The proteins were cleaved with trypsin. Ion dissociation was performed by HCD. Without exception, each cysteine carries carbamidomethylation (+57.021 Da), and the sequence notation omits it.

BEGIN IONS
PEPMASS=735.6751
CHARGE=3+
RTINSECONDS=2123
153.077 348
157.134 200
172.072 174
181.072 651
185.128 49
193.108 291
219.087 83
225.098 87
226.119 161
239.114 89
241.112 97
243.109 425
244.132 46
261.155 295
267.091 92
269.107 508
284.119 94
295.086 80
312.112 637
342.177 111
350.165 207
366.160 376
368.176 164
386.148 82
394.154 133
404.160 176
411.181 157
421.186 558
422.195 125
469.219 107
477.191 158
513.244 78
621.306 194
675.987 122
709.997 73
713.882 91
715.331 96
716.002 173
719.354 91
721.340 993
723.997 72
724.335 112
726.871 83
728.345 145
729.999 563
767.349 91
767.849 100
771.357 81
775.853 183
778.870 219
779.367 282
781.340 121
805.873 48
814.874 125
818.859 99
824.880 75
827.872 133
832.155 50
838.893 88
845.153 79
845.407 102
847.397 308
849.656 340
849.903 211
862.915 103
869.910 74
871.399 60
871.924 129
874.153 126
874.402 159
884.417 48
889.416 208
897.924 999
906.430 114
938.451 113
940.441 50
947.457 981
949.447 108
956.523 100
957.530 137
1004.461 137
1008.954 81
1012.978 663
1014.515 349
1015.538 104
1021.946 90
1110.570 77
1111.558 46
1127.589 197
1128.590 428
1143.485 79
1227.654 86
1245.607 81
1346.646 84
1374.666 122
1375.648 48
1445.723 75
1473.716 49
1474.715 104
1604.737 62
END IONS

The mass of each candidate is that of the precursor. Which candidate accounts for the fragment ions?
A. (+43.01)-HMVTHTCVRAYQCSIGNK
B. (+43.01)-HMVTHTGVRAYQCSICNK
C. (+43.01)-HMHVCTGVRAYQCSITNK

B - (+43.01)-HMVTHTGVRAYQCSICNK. Matching b and y ions: 10 for A, 15 for B and 5 for C.

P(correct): 0.99
Marked peaks:
* 153.077 = a(1)
* 181.072 = b(1)
* 239.114 = internal-TH
* 244.132 = y(2)-NH3
* 261.155 = y(2)
* 284.119 = a(2)
* 312.112 = b(2)
* 404.160 = y(3)-NH3
* 411.181 = b(3)
* 421.186 = y(3)
* 469.219 = internal-MVTH
* 621.306 = y(5)
* 728.345 = y(12)++
* 729.999 = prec-NH3+++
* 778.870 = y(13)++
* 779.367 = y(13)++ isotope
* 781.340 = y(6)
* 827.872 = b(14)-NH3++
* 838.893 = y(14)-NH3++
* 847.397 = y(14)++
* 889.416 = y(15)-NH3++
* 897.924 = y(15)++
* 906.430 = b(8)
* 938.451 = y(16)-H2O++
* 947.457 = y(16)++
* 1004.461 = y(17)-NH3++
* 1012.978 = y(17)++
* 1143.485 = y(9)